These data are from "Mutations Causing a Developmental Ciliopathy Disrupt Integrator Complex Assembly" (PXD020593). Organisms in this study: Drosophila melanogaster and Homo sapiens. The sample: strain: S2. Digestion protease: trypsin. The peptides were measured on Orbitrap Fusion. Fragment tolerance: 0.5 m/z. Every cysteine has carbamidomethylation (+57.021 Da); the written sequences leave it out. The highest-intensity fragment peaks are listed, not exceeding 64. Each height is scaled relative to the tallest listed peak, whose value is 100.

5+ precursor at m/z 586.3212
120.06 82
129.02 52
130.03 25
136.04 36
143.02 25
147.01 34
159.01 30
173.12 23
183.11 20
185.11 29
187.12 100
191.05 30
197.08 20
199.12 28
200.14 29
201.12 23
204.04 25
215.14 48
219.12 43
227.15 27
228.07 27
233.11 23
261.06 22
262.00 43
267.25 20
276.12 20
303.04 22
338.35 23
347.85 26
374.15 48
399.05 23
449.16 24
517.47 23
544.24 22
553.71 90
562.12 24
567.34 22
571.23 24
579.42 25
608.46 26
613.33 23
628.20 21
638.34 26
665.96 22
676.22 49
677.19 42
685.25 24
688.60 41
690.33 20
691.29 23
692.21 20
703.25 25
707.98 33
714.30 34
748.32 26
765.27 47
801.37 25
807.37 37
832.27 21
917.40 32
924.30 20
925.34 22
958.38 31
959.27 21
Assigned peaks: 147.01 = y1+ +K, 204.04 = y2+ +G, 303.04 = y3+ +V, 676.22 = y6+ +PYL, 917.40 = y9+ +GAL, 665.96 = y12++ +YHL, 807.37 = y15++ +PDA, 183.11 = b3++ +QVH, 347.85 = b6++ +TLD, 765.27 = b7+ +A, 129.02 = y1-H2O+, 449.16 = b4-NH3+, 748.32 = b7-NH3+, 562.12 = b5-NH3+ or y5-NH3+, 579.42 = y5+ or b5+, 136.04 = imm(Y)
Peptide call: QVHTLDAVLLSHPDAYHLGALPYLVGK
ID confidence: confident, 99%
Cleavages seen: 10 of 26